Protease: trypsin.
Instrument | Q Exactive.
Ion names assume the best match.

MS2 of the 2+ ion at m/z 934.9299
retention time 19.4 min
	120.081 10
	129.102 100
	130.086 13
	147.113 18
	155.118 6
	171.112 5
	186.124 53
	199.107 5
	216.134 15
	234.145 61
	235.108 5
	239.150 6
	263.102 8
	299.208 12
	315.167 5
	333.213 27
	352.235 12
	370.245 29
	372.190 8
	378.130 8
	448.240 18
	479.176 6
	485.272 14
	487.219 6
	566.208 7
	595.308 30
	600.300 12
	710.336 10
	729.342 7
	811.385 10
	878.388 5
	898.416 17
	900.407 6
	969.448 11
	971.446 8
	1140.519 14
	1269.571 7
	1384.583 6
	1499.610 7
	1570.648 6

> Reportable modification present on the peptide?
Negative.

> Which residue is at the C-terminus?
Lysine [K].

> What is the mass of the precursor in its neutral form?
Result 1867.845 Da; calc: (m/z − 1.00728) × 2.

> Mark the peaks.
120.081: imm F, 129.102: y1-H2O, 130.086: y1-NH3, 147.113: y1, 171.112: b2, 186.124: int GK, 216.134: y2-H2O, 234.145: y2, 235.108: int DF-CO, 263.102: int DF, 299.208: b3, 315.167: int KAD, 333.213: y3, 352.235: b4-H2O, 370.245: b4, 372.190: int GKAD, 378.130: int DFD, 448.240: y4, 479.176: int TDFD, 485.272: b5, 595.308: y5, 600.300: b6, 710.336: y6, 729.342: b7, 811.385: y7, 878.388: y17(2+), 898.416: y8, 900.407: b9, 969.448: y9, 971.446: b10, 1140.519: y11, 1384.583: y13, 1499.610: y14, 1570.648: y15

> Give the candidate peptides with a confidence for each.
IGKADDEGNASTDFDVSK (99%)

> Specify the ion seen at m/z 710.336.
The identity of the m/z 710.336 peak is y6: the last 6 residues (DFDVSK), charge 1+.

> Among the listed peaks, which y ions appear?
y1, y2, y3, y4, y5, y6, y7, y8, y9, y11, y13, y14, y15 and y17.

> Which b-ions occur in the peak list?
b2, b3, b4, b5, b6, b7, b9 and b10.

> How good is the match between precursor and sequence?
Theoretical m/z 934.9291; mass error +0.9 ppm.